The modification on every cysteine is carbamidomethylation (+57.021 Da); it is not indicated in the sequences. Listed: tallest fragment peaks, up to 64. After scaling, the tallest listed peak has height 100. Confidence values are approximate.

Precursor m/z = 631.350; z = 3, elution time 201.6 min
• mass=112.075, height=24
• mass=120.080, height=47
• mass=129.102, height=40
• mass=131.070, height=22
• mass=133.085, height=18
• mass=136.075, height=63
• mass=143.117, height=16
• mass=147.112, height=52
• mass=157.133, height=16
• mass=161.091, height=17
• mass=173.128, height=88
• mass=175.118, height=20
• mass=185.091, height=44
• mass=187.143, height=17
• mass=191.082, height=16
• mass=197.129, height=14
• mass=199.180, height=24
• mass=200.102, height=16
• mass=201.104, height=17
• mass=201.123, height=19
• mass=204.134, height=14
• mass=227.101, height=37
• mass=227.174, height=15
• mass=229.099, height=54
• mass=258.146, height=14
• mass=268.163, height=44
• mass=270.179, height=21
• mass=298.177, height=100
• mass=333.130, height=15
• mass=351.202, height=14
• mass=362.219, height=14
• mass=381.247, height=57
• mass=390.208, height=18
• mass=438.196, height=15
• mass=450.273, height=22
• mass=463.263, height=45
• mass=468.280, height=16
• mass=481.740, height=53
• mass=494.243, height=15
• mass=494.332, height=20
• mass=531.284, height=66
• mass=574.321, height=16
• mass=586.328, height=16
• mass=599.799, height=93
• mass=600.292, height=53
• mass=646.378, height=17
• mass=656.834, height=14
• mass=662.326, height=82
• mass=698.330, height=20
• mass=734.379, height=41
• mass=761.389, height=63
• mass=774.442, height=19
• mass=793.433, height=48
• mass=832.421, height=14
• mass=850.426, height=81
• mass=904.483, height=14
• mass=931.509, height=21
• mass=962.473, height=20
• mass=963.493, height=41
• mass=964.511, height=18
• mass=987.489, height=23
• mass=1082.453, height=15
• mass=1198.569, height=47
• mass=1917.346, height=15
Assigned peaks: b3 (298.177) | y11²⁺ (599.799) | a2 (173.128) | y5 (662.326) | y4 (531.284) | y6 (761.389) | int. LPAV (381.247) | y11 (1198.569) | int. PAV (268.163) | y8 (987.489) | b5-H2O (450.273) | a3 (270.179) | y1 (175.118) | int. PAVLL (494.332) | b2 (201.123) | b5 (468.280) | int. PGGPE (438.196) | y8²⁺ (494.243) | b4-H2O (351.202)
Suggested sequence: SLPAVLLPGGPEVMELNR (near certain, 99%)
Chemical formula: C84H142N22O25S; Explained intensity: 40%; Bonds covered: 9 of 17; Protein: Rho guanine nucleotide exchange factor 28 (ARHGEF28, Q8N1W1); Measured neutral mass: 1891.028 Da; Stretches of unproven order: S1-L2, A4-V5, P8-G10, P11-E12, E15-N17

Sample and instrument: organism=Homo sapiens. Sample conditions: material: colorectal tissue, microdissected cells (FFPE); clinical group: adenoma. Digestion was done with trypsin. Fragment ions were generated by HCD.